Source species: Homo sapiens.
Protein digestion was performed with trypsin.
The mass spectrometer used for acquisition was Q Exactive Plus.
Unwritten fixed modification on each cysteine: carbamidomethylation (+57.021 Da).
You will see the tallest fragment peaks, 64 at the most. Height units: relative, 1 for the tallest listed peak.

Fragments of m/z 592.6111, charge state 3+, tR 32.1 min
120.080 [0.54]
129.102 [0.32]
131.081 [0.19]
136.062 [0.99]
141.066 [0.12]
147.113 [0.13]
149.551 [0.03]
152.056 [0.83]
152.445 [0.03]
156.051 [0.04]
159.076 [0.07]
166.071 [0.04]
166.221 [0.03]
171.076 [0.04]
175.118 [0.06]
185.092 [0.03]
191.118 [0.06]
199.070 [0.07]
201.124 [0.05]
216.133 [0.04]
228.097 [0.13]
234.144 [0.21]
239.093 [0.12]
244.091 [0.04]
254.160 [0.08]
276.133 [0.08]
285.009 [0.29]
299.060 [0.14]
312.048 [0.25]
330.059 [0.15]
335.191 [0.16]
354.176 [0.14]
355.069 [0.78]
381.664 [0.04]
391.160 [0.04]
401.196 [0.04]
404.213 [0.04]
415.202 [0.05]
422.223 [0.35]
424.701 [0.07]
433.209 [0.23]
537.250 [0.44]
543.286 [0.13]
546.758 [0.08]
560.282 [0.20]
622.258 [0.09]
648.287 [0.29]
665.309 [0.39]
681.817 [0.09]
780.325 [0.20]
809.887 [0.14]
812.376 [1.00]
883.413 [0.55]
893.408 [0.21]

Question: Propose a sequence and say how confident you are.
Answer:
1. GTSPAHDNIAFQDSTSK (confidence 99%)

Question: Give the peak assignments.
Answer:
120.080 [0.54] F immonium
129.102 [0.32] y1-H2O
131.081 [0.19] a2
136.062 [0.99] ?
141.066 [0.12] b2-H2O
147.113 [0.13] y1
149.551 [0.03] ?
152.056 [0.83] ?
152.445 [0.03] ?
156.051 [0.04] ?
159.076 [0.07] b2
166.071 [0.04] ?
166.221 [0.03] ?
171.076 [0.04] ?
175.118 [0.06] ?
185.092 [0.03] SP internal
191.118 [0.06] ?
199.070 [0.07] ?
201.124 [0.05] ?
216.133 [0.04] y2-H2O
228.097 [0.13] b3-H2O
234.144 [0.21] y2
239.093 [0.12] ?
244.091 [0.04] QD internal
254.160 [0.08] ?
276.133 [0.08] b6(2+)
285.009 [0.29] ?
299.060 [0.14] ?
312.048 [0.25] ?
330.059 [0.15] ?
335.191 [0.16] y3
354.176 [0.14] ?
355.069 [0.78] ?
381.664 [0.04] b8-H2O(2+)
391.160 [0.04] FQD internal
401.196 [0.04] ?
404.213 [0.04] y4-H2O
415.202 [0.05] ?
422.223 [0.35] y4
424.701 [0.07] ?
433.209 [0.23] y8-H2O(2+)
537.250 [0.44] y5
543.286 [0.13] ?
546.758 [0.08] ?
560.282 [0.20] ?
622.258 [0.09] ?
648.287 [0.29] y6-NH3
665.309 [0.39] y6
681.817 [0.09] y12(2+)
780.325 [0.20] b8
809.887 [0.14] ?
812.376 [1.00] y7
883.413 [0.55] y8
893.408 [0.21] b9